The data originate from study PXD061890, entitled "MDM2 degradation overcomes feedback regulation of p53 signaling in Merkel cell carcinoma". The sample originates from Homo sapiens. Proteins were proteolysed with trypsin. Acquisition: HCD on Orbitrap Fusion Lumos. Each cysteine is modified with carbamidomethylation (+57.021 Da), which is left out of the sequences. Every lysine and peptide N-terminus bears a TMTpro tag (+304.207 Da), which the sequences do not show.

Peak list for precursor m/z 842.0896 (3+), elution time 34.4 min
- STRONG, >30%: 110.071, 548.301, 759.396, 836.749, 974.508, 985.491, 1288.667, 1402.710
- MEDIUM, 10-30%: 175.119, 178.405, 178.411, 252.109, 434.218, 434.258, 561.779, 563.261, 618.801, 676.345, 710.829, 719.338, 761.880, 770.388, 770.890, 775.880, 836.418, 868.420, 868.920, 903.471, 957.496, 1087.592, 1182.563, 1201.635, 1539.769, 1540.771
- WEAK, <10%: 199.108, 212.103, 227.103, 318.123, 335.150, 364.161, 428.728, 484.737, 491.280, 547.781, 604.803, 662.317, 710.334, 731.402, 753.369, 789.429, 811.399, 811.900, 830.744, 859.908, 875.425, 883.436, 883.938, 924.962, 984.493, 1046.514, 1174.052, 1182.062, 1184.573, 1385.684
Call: EGGPNPEHNSNLANILEVCR (high, 99%)
Elemental formula: C99[13C]7H171N31[15N]2O36S | Precursor error: +0.4 ppm | Intensity explained: 88% | Cleavages seen: 17 of 19 | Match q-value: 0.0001 | Protein's organism: Homo sapiens
Peak annotations:
* 175.119 = y(1)
* 335.150 = y(2)
* 434.218 = y(3)
* 563.261 = y(4)
* 676.345 = y(5)
* 789.429 = y(6)
* 903.471 = y(7)
* 974.508 = y(8)
* 1087.592 = y(9)
* 1201.635 = y(10)
* 1288.667 = y(11)
* 1402.710 = y(12)
* 1539.769 = y(13)
* 770.388 = y(13)(2+)
* 883.436 = y(15)(2+)
* 434.258 = b(1)
* 491.280 = b(2)
* 548.301 = b(3)
* 759.396 = b(5)
* 985.491 = b(7)
* 561.779 = b(8)(2+)
* 618.801 = b(9)(2+)
* 662.317 = b(10)(2+)
* 719.338 = b(11)(2+)
* 775.880 = b(12)(2+)
* 811.399 = b(13)(2+)
* 868.420 = b(14)(2+)
* 924.962 = b(15)(2+)
* 318.123 = y(2)-NH3
* 1385.684 = y(12)-NH3
* 761.880 = y(13)-NH3(2+)
* 710.334 = b(11)-H2O(2+)
* 710.829 = b(11)-NH3(2+)
* 859.908 = b(14)-NH3(2+)
* 731.402 = a(5)
* 957.496 = a(7)
* 836.418 = precursor-NH3(3+)
* 199.108 = internal PE-CO
* 212.103 = internal PN
* 227.103 = internal PE
* 252.109 = internal HN
* 364.161 = internal PEH
* 110.071 = imm. H
* 770.890 = y(13)(2+) M+1
* 811.900 = b(13)(2+) M+1
* 836.749 = precursor-NH3(3+) M+1
* 868.920 = b(14)(2+) M+1
* 883.938 = y(15)(2+) M+1
* 1540.771 = y(13) M+1